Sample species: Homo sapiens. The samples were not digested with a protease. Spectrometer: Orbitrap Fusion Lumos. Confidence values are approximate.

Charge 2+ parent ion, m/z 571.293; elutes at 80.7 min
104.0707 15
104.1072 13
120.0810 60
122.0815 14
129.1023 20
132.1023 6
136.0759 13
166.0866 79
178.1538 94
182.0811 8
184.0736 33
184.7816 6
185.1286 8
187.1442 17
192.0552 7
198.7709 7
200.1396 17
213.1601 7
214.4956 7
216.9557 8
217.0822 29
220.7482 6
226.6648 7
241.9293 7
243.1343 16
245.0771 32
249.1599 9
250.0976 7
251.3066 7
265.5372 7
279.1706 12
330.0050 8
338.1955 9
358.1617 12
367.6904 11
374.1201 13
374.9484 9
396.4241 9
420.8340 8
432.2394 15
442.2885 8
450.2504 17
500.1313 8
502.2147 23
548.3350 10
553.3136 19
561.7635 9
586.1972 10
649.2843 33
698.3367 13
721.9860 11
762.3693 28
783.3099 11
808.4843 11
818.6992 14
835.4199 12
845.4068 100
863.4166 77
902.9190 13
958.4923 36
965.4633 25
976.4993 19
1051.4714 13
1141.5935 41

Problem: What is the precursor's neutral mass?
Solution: 1140.571 Da, found by subtracting 1.00728 from the m/z and multiplying the difference by 2.

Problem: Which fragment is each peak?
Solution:
- 166.09: y1
- 279.17: y2
- 245.08: b2
- 374.12: b3
- 502.21: b4
- 649.28: b5
- 762.37: b6
- 863.42: b7
- 976.50: b8
- 845.41: b7-H2O
- 958.49: b8-H2O
- 217.08: a2
- 835.42: a7
- 120.08: imm(F)

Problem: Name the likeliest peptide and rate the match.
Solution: DEEKFITIF
Match confidence: 99%

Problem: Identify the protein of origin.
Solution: Annexin A5 (ANXA5, P08758), residues 190 to 198.